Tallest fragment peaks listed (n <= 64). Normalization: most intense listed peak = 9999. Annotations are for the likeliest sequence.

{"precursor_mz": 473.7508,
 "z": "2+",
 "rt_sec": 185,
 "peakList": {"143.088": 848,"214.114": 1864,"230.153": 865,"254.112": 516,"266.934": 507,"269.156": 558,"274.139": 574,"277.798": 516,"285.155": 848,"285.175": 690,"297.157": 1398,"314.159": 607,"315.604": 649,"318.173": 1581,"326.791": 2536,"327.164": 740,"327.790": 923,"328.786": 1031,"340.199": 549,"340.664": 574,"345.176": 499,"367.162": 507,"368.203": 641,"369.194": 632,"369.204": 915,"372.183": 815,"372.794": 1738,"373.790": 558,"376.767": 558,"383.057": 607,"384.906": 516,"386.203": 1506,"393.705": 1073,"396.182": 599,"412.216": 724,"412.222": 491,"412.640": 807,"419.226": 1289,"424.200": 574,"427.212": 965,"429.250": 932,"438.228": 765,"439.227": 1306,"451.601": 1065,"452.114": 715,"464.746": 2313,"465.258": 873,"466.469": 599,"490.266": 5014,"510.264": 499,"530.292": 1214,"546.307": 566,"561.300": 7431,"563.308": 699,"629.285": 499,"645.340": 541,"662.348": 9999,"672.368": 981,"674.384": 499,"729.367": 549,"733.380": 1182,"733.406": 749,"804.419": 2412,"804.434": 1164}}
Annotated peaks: y7 662.348, y6 561.300, y5 490.266, y9 804.419, p-H2O++ 464.746, y3 318.173, b5 386.203, b6-H2O 439.227, y4 419.226, y8 733.380, y9-H2O++ 393.705, b4 285.155, y10++ 438.228, int(TAAT) 345.176, b7-H2O 510.264
Assignment: AAAATAATKGN
Confidence: 99%
Formula: C38H67N13O15
Calculated mass: 945.4880 Da
Cleavages seen: 8 of 10
From protein: Very-long-chain (3R)-3-hydroxyacyl-CoA dehydratase 2 (Hacd2, Q9D3B1)
Neutral mass: 945.487 Da
Order not fixed by the main ion series: K9-N11

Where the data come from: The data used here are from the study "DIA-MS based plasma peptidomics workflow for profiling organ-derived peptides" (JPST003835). Biological source: Mus musculus. These peptides were analyzed without prior protease digestion. Instrument of acquisition: timsTOF HT.